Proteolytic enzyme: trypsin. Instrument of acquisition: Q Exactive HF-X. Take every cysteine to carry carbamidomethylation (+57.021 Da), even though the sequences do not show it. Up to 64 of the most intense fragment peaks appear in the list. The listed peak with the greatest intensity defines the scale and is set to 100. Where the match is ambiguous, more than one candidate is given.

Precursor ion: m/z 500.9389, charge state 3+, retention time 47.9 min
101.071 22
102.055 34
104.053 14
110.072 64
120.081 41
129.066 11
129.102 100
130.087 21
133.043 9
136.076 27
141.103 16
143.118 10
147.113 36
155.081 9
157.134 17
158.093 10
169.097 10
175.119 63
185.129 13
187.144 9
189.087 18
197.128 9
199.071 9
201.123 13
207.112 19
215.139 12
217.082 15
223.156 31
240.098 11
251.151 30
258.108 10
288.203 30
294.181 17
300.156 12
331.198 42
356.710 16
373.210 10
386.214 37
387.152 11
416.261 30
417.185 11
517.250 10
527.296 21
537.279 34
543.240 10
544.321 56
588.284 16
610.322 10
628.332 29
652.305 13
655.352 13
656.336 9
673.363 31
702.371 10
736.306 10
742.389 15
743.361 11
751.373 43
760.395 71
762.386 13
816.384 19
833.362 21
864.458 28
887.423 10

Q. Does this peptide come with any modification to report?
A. No, none.

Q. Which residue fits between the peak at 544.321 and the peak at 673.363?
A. With a residue mass of 129.043, glutamate (E) matches the gap of 129.042.

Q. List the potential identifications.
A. IKQEEISEQQLR (confidence 99%)

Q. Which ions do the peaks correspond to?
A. imm Q 101.071, imm E 102.055, y1-NH3+ 158.093, y1+ 175.119, y2+ 288.203, internal QEE 387.152, y3+ 416.261, y4-NH3+ 527.296, y4+ 544.321, b5-H2O+ 610.322, b5+ 628.332, y5-H2O+ 655.352, y5-NH3+ 656.336, y5+ 673.363, y6-H2O+ 742.389, y6+ 760.395

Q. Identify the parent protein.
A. Dynein associated protein domain-containing protein (DPMN_098472, A0A9D4LER7, Dreissena polymorpha), residues 334 to 345.

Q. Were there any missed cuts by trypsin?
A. 1 skipped, after K2.

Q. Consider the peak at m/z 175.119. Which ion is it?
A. The signal at m/z 175.119 corresponds to y1+, namely the last residue (R), charge 1+.

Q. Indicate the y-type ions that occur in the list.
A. y1, y2, y3, y4, y5 and y6.